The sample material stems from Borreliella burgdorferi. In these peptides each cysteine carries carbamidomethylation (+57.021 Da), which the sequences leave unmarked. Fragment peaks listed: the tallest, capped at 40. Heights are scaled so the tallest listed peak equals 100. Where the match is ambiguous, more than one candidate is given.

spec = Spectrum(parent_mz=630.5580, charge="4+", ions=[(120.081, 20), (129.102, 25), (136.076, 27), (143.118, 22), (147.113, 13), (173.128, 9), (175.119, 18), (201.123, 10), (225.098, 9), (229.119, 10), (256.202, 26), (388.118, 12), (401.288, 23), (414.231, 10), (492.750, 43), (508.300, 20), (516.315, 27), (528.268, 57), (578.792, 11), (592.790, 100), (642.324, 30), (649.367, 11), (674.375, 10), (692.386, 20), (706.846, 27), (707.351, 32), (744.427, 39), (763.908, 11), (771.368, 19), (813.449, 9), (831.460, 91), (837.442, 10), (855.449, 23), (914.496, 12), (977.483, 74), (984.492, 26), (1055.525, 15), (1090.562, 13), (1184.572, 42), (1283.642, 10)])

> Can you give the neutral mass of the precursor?
Computed: 2518.203 Da. Method: (m/z − 1.00728) × 4.

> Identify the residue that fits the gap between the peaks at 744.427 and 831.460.
The separation is 87.033, consistent with serine (S) at residue mass 87.032.

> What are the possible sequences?
HRITPSYEAEVEEM[Oxidation]SIDDIIR (0.99)

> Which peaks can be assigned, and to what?
b10^2+ 592.790, y7 831.460, b9^2+ 528.268, b8^2+ 492.750, b10 1184.572, y6 744.427, b12^2+ M+1 707.351, b11^2+ 642.324, y4 516.315, b12^2+ 706.846, imm(Y) 136.076, b8 984.492, y3 401.288, b7 855.449, b4 508.300, b6 692.386, b13^2+ 771.368, y1 175.119, b9 1055.525, y8-CH4SO 914.496, int EV 229.119, b11 1283.642, int SI 201.123, b7-H2O 837.442, b6-H2O 674.375, int SI-CO 173.128, y7-H2O 813.449

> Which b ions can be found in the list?
b4, b6, b7, b8, b9, b10, b11, b12 and b13.

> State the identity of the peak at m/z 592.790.
m/z 592.790, ion b10^2+, the first 10 residues (HRITPSYEAE), charge 2+.